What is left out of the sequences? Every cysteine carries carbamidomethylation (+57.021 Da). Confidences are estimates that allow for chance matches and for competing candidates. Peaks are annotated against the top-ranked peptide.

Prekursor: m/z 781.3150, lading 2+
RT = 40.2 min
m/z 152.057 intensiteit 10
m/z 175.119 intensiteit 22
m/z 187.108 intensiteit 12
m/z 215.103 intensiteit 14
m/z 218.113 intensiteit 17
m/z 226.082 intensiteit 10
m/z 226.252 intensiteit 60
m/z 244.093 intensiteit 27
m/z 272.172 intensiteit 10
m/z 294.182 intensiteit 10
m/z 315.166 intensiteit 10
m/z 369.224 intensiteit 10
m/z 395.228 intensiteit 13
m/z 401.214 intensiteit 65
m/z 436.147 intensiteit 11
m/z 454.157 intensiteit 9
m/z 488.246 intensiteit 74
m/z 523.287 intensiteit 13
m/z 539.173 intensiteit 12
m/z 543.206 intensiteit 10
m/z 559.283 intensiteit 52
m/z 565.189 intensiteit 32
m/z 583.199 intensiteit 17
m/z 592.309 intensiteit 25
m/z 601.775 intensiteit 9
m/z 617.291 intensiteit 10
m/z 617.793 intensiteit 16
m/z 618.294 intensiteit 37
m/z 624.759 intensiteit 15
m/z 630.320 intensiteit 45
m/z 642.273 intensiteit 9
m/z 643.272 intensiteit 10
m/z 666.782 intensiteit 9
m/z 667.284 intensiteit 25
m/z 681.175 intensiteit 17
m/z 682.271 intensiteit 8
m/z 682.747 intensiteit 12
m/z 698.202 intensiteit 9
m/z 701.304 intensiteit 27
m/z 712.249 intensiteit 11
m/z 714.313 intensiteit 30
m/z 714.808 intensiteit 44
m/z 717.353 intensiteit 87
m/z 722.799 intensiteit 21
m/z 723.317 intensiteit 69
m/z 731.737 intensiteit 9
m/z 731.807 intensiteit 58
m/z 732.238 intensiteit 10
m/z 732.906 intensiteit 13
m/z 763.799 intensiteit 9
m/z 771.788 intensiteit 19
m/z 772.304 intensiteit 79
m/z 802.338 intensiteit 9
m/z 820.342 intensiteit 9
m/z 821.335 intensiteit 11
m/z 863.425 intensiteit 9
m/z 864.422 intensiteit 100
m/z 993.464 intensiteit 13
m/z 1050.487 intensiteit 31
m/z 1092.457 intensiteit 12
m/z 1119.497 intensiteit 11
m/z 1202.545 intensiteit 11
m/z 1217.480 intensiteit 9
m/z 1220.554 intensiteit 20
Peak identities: y1 175.119; y3 401.214; y4 488.246; y5 559.283; y6 630.320; y7 717.353; y8 864.422; y9 993.464; y10 1050.487; y11 1217.480; b2 244.093; b6 698.202; y11-H3PO4 1119.497; y12-H3PO4 1220.554; b2-H2O 226.082; b6-NH3 681.175; parent-H2O^2 772.304
Best candidate: QDTS[Phospho]GEFSAASPER
Confidence: probable, 95%
Mass error: +3.9 ppm | Explained intensity: 44% | Bond coverage: 11 of 13 | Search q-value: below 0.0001 | Order taken from the database: Q1-D2, P12-E13

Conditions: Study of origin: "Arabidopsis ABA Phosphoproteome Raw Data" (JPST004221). Taxon: Arabidopsis thaliana. Phosphopeptides enriched by HAMMOC (hydroxy acid-modified metal oxide chromatography); label-free quantification by data-dependent acquisition on a Q Exactive. Sample conditions: strain: Col-0; genotype: wild type; material: root; treatment: abscisic acid (ABA); dose: 50 µM; time: 0 min; extract: phosphopeptide enrichment (HAMMOC). Proteolysis was carried out with trypsin. The mass spectrometer used was Q Exactive, with HCD as the fragmentation method.